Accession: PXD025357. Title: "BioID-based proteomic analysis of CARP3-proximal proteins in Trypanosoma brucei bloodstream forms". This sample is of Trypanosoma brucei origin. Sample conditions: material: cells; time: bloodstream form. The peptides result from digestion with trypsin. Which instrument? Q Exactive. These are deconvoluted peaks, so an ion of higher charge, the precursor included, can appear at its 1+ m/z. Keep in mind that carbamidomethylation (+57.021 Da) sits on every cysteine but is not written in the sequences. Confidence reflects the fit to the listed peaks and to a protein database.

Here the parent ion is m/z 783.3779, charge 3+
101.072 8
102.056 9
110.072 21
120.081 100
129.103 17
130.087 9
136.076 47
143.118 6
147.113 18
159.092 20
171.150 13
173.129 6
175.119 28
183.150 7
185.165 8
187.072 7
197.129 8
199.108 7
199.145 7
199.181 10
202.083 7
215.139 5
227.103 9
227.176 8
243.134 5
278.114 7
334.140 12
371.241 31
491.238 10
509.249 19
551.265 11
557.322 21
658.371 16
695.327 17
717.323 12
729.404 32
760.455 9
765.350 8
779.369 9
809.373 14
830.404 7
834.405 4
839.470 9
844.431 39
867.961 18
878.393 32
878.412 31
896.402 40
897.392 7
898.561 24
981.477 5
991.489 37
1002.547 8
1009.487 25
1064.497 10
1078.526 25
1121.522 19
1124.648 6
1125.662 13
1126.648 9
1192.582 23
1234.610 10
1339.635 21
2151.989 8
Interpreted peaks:
101.072 → immonium Q
110.072 → immonium H
120.081 → immonium F
159.092 → immonium W
175.119 → y1
187.072 → int. DA
197.129 → int. PV
202.083 → int. NS
334.140 → int. FDA
371.241 → y3
491.238 → b5-H2O
509.249 → b5
557.322 → y4
658.371 → y5
695.327 → b6
729.404 → y6
809.373 → b7
844.431 → y7
878.393 → b8-H2O
896.402 → b8
991.489 → y8
1009.487 → b9
1078.526 → y9
1192.582 → y10
1339.635 → y11
Ranked matches: {"HGQSVWNSLFNSFDATWPVR": "secure"}
Mods: none | Matched intensity: 58% | Bonds covered: 14 of 19 | Protein: Uncharacterized protein (Tb09.211.1290, Q38E26) | Protein's organism: Trypanosoma brucei | Stretches of unproven order: H1-V5, P18-V19